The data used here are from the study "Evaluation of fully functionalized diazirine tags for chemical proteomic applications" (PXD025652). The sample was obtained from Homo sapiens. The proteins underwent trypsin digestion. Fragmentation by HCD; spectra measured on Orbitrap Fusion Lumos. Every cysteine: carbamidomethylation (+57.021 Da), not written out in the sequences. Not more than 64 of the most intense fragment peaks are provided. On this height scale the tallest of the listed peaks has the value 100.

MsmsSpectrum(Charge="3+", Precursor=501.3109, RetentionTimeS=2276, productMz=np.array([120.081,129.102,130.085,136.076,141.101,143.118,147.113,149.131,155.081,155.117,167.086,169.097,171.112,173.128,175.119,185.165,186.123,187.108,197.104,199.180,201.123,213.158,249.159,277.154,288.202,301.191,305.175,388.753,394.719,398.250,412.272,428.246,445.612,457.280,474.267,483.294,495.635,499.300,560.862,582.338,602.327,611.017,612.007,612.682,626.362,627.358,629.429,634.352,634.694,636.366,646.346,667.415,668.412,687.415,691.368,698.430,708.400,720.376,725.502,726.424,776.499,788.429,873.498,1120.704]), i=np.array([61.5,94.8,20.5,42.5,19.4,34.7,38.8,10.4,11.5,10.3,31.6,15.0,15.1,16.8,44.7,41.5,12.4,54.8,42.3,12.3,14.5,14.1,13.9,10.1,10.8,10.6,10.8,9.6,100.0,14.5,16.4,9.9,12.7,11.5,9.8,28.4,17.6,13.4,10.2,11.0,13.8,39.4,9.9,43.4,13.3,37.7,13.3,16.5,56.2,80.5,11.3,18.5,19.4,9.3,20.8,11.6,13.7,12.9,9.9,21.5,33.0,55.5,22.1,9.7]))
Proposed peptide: RLQTQVFKLGLAK 99%
Modified residues: none
Molecular formula: C69H120N20O17
Precursor mass error: -2.1 ppm
Matched intensity: 28%
Bonds covered: 6 of 12
Protein match: Small ribosomal subunit protein uS4 (RPS9, P46781)
Residues whose order the peaks leave open: R1-Q3, K8-A12
Marked peaks:
120.08: imm(F)
129.10: y1-H2O
130.09: y1-NH3
147.11: y1
201.12: y2-NH3
305.18: b5-H2O++
388.75: y7++
398.25: b3
428.25: b7-H2O++
495.64: parent-NH3+++
499.30: b4
627.36: b5
629.43: y6
698.43: a6
726.42: b6
776.50: y7
873.50: b7